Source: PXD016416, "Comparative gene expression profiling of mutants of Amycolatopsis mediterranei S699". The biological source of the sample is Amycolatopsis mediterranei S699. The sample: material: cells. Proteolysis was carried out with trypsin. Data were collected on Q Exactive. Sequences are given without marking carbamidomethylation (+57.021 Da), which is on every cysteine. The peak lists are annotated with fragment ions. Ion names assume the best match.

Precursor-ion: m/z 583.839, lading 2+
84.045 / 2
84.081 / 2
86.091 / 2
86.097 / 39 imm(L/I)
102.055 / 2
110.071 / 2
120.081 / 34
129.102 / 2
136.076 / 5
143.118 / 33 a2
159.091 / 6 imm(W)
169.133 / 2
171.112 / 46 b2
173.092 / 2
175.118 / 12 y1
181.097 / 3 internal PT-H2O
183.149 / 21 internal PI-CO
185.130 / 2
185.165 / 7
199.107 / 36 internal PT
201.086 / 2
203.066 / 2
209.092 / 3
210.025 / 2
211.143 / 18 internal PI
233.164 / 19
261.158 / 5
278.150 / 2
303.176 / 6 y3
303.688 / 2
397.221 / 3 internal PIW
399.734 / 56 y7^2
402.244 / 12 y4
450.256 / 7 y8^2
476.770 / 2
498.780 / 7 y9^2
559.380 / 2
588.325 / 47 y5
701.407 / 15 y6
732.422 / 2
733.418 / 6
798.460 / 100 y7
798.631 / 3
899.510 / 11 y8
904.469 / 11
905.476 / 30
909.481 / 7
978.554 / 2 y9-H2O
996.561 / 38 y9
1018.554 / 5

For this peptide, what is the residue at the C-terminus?
The residue is arginine (R).

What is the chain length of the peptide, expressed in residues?
The peptide is 11 residues long.

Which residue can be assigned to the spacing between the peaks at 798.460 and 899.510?
Here the gap is 101.050, a match for threonine (T) with its residue mass of 101.048.

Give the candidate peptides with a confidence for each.
1. AVPTPIWVAGR (confidence 0.99)

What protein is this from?
Pyridoxamine 5'-phosphate oxidase (RAM_11590, A0A9R0NUD7), residues 25 to 35.